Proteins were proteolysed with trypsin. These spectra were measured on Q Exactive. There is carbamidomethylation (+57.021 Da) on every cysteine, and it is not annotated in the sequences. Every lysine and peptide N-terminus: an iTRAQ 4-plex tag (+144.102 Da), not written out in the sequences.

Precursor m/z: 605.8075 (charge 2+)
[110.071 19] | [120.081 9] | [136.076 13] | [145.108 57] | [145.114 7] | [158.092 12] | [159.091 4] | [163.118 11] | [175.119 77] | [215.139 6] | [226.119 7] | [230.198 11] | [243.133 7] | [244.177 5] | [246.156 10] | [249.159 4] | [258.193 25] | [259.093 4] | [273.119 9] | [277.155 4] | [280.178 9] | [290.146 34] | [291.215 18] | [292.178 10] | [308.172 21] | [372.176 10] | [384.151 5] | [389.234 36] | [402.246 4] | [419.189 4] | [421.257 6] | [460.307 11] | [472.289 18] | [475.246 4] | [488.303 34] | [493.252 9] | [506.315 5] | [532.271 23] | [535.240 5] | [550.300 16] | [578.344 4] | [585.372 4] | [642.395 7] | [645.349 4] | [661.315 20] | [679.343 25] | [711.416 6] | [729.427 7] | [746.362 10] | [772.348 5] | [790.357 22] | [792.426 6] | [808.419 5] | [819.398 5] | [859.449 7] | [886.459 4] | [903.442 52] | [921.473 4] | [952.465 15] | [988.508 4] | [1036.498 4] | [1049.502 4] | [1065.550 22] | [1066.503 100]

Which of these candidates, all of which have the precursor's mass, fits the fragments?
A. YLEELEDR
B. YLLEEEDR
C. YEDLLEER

Final answer: A, YLEELEDR. b and y ions matched in the spectrum: 14 for A, 10 for B and 4 for C.

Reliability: secure, 99%
Peak annotations:
ion	m/z
y_1	175.119
cleaved tag	145.108
y_7	903.442
y_2	290.146
b_4	679.343
y_4	532.271
y_6	790.357
b_1	308.172
y_5	661.315
b_3	550.300
immonium Y	136.076
y_1-17	158.092
internal-LEE	372.176
a_1	280.178
y_2-17	273.119
b_5	792.426
b_2	421.257
y_6-18	772.348
y_3	419.189
b_7	1036.498
b_6	921.473